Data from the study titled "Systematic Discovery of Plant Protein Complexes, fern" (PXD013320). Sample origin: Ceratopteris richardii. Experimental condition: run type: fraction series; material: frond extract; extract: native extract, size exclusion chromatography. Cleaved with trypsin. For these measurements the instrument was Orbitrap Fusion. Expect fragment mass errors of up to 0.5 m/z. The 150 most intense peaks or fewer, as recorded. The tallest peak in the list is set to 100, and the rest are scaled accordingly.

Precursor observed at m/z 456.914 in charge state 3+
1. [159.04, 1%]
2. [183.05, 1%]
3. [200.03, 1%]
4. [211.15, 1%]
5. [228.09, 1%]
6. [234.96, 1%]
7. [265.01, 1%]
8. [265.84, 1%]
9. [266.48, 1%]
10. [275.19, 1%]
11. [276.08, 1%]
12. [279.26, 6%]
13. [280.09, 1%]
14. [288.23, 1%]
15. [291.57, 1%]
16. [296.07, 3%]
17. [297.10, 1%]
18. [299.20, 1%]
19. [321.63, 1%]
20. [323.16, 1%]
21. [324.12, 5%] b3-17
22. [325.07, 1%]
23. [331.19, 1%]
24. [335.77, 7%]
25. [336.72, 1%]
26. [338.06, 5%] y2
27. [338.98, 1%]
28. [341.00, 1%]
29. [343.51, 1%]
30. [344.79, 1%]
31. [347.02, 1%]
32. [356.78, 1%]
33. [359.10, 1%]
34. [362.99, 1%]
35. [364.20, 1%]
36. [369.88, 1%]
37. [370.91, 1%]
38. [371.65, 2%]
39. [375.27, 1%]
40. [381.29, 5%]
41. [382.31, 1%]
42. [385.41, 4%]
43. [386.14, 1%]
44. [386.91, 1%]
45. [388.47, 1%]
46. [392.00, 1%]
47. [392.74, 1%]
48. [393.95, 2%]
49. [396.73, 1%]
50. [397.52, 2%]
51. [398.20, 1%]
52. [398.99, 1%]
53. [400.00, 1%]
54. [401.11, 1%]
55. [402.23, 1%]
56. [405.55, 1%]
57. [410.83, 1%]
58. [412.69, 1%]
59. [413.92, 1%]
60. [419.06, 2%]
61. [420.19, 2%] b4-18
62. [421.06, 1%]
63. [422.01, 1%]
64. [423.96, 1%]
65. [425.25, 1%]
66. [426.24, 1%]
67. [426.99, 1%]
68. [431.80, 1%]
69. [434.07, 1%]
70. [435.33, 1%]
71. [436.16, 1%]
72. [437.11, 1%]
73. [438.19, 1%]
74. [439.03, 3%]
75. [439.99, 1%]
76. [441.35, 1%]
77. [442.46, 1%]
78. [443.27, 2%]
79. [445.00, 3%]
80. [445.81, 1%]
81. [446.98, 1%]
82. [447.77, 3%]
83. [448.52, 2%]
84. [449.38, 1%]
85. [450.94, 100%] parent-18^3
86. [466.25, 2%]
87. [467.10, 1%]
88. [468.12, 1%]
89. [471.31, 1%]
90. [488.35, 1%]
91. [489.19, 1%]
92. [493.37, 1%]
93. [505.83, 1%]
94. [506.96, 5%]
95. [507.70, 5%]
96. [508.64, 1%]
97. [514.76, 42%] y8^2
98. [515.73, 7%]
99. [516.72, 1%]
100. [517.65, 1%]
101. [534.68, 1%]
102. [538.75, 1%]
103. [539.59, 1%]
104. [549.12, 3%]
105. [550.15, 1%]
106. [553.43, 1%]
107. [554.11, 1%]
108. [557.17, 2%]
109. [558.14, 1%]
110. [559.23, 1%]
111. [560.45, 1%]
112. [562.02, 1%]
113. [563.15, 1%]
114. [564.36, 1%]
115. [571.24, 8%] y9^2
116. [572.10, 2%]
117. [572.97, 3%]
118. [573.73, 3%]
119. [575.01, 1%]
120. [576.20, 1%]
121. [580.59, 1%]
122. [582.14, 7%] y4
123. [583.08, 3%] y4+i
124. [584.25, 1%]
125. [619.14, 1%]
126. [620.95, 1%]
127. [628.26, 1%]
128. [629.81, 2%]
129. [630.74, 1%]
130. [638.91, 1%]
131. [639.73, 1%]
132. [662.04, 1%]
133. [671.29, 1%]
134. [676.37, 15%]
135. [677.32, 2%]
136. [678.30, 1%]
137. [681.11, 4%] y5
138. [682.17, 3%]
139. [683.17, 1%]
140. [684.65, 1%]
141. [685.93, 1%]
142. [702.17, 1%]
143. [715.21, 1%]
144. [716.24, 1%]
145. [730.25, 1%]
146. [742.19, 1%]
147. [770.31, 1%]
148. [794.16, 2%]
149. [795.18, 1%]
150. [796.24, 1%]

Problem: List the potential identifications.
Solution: QVIPHLVDEYR (high)

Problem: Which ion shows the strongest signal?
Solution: The ion parent-18^3 accounts for m/z 450.94: the whole peptide after loss of water.

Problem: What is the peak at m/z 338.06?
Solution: m/z 338.06: y2, the last 2 residues (YR), charge 1+.